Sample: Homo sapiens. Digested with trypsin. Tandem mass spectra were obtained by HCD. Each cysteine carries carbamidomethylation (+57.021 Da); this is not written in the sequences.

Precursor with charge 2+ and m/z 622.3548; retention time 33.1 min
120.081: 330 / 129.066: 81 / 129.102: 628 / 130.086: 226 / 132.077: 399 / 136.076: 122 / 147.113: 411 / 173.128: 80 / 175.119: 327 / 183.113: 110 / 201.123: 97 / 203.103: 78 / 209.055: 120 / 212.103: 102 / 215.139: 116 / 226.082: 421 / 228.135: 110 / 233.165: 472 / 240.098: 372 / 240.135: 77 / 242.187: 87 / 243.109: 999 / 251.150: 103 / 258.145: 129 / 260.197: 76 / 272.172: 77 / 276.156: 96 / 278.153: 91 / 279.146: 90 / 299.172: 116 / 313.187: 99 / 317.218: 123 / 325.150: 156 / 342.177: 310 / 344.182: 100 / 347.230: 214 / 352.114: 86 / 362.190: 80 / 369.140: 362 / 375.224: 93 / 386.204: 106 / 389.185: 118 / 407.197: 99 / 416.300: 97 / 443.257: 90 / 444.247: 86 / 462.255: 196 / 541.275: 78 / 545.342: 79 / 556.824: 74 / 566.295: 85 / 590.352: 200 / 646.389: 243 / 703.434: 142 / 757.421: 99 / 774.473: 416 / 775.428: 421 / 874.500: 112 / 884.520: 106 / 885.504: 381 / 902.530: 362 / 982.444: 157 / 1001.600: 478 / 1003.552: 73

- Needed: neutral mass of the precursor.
  Neutral mass = 2 × (m/z − 1.00728) = 1242.695 Da.

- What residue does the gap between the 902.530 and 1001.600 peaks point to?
  The separation is 99.070, consistent with valine (V) at residue mass 99.068.

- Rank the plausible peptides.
  NQVQALKDSLK, 0.99

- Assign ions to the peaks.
  147.11 [y1], 260.20 [y2], 347.23 [y3], 462.26 [y4], 590.35 [y5], 703.43 [y6], 774.47 [y7], 902.53 [y8], 1001.60 [y9], 243.11 [b2], 342.18 [b3], 541.28 [b5], 129.10 [y1-H2O], 130.09 [y1-NH3], 242.19 [y2-H2O], 444.25 [y4-H2O], 884.52 [y8-H2O], 885.50 [y8-NH3], 443.26 [y8-NH3++], 556.82 [y10-NH3++], 226.08 [b2-NH3], 325.15 [b3-NH3], 173.13 [int. SL-CO], 183.11 [int. SL-H2O], 201.12 [int. SL], 228.14 [int. QV], 299.17 [int. VQA], 313.19 [int. QAL]

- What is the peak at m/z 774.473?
  That's y7 at m/z 774.473, in other words the last 7 residues (ALKDSLK), charge 1+.

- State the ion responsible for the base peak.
  The peak at m/z 243.109 comes from b2, that is, the first 2 residues (NQ), charge 1+.